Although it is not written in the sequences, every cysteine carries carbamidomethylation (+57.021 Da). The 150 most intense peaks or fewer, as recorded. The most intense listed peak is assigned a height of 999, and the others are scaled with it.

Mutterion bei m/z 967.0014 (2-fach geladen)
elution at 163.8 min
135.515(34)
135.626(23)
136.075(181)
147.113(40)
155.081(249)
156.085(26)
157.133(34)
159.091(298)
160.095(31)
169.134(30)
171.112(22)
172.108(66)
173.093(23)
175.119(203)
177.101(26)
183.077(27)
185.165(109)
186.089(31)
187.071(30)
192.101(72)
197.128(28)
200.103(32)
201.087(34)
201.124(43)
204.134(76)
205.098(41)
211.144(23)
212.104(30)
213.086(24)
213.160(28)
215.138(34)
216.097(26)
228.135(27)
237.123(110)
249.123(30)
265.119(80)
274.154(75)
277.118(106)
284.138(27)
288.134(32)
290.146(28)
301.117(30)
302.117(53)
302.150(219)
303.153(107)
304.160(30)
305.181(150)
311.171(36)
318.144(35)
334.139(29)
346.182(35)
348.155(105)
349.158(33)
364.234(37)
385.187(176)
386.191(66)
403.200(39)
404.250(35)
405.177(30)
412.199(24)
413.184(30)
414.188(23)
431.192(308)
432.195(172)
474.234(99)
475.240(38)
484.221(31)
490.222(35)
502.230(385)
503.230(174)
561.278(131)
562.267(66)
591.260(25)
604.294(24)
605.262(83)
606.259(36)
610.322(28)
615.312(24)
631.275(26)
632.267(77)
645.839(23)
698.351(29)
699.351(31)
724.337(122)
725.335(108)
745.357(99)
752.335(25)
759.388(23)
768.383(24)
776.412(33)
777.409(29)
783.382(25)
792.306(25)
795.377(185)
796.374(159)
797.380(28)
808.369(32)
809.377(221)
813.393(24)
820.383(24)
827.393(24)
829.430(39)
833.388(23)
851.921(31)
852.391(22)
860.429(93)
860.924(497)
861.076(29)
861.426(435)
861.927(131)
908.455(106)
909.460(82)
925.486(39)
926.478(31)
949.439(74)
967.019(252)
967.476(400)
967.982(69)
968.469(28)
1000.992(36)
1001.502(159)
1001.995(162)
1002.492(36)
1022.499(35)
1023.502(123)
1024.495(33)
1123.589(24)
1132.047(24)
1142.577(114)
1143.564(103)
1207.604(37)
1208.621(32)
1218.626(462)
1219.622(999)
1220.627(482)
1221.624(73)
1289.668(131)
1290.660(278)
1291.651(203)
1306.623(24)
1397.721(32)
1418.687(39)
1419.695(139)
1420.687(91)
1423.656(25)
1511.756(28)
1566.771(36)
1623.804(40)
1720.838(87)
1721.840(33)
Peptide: LVPGFEAPVN[Deamidated]LAYSQGNR (prob. 0.85)
Formula: C87H133N23O27 | Precursor mass error: +7.3 ppm | Backbone bonds with an ion: 14 of 17 | Measured neutral mass: 1931.988 Da
Peak identities: 175.119 (y1), 346.182 (y3), 474.234 (y4), 561.278 (y5), 724.337 (y6), 795.377 (y7), 908.455 (y8), 1023.502 (y9), 1219.622 (y11), 610.322 (y11^2), 1290.660 (y12), 645.839 (y12^2), 1419.695 (y13), 1566.771 (y14), 1623.804 (y15), 1720.838 (y16), 860.924 (y16^2), 213.160 (b2), 851.921 (y16-H2O^2), 185.165 (a2), 302.150 (internal PGF), 334.139 (internal GFE), 348.155 (internal FEA), 405.177 (internal GFEA), 431.192 (internal PGFE), 502.230 (internal PGFEA), 136.075 (imm Y), 349.158 (internal FEA isotope), 432.195 (internal PGFE isotope), 475.240 (y4 isotope), 503.230 (internal PGFEA isotope), 725.335 (y6 isotope), 796.374 (y7 isotope), 797.380 (y7 2nd isotope), 861.426 (y16^2 isotope), 861.927 (y16^2 2nd isotope), 909.460 (y8 isotope), 1220.627 (y11 isotope), 1221.624 (y11 2nd isotope), 1420.687 (y13 isotope), 1721.840 (y16 isotope)

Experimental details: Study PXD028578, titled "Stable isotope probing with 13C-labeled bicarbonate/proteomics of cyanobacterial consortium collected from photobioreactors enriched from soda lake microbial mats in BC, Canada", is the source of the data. Sample conditions: organism: cyanobacterial consortium (Candidatus Phormidium alkaliphilum with heterotrophic bacteria); material: cell pellet; treatment: 13C-bicarbonate (2% 13C); setting: stirred photobioreactor, 16:8 h light:dark. Proteins were digested with trypsin. Setup: Q Exactive, HCD.